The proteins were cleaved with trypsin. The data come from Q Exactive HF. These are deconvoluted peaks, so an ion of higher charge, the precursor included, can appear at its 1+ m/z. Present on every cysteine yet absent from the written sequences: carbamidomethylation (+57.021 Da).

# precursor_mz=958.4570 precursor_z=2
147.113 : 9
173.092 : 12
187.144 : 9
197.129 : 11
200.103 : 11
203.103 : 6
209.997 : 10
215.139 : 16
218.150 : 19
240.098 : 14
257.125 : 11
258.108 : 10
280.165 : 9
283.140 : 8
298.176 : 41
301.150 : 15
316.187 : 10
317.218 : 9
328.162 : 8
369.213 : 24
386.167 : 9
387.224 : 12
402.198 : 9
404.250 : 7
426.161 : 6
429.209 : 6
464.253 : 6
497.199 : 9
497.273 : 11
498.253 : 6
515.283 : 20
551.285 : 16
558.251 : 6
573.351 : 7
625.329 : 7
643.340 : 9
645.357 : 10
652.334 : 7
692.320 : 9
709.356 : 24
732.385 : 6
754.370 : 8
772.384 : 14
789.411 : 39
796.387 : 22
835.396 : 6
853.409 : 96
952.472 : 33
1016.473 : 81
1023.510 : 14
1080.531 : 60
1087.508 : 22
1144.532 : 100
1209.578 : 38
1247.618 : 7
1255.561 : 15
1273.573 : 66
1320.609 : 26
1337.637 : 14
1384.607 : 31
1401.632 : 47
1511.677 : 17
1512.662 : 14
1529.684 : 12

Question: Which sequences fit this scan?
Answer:
1. LTTAQQEGAYGSGTSM(ox)VAK, probability 99%

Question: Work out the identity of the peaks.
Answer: 147.113 [y1+], 218.150 [y2+], 317.218 [y3+], 464.253 [y4+], 551.285 [y5+], 652.334 [y6+], 709.356 [y7+], 796.387 [y8+], 853.409 [y9+], 1016.473 [y10+], 1087.508 [y11+], 1144.532 [y12+], 1273.573 [y13+], 1401.632 [y14+], 1529.684 [y15+], 215.139 [b2+], 316.187 [b3+], 387.224 [b4+], 515.283 [b5+], 643.340 [b6+], 772.384 [b7+], 645.357 [y7-CH4SO+], 732.385 [y8-CH4SO+], 789.411 [y9-CH4SO+], 835.396 [y9-H2O+], 952.472 [y10-CH4SO+], 1023.510 [y11-CH4SO+], 1080.531 [y12-CH4SO+], 1209.578 [y13-CH4SO+], 1255.561 [y13-H2O+], 1337.637 [y14-CH4SO+], 1384.607 [y14-NH3+], 1511.677 [y15-H2O+], 1512.662 [y15-NH3+], 197.129 [b2-H2O+], 298.176 [b3-H2O+], 369.213 [b4-H2O+], 497.273 [b5-H2O+], 498.253 [b5-NH3+], 625.329 [b6-H2O+], 754.370 [b7-H2O+], 187.144 [a2+], 173.092 [internal-TA], 200.103 [internal-AQ], 203.103 [internal-TT], 240.098 [internal-QE-H2O], 257.125 [internal-QQ], 258.108 [internal-QE], 283.140 [internal-TAQ-H2O], 301.150 [internal-TAQ], 328.162 [internal-AQQ], 386.167 [internal-QQE], 402.198 [internal-TTAQ], 429.209 [internal-TAQQ]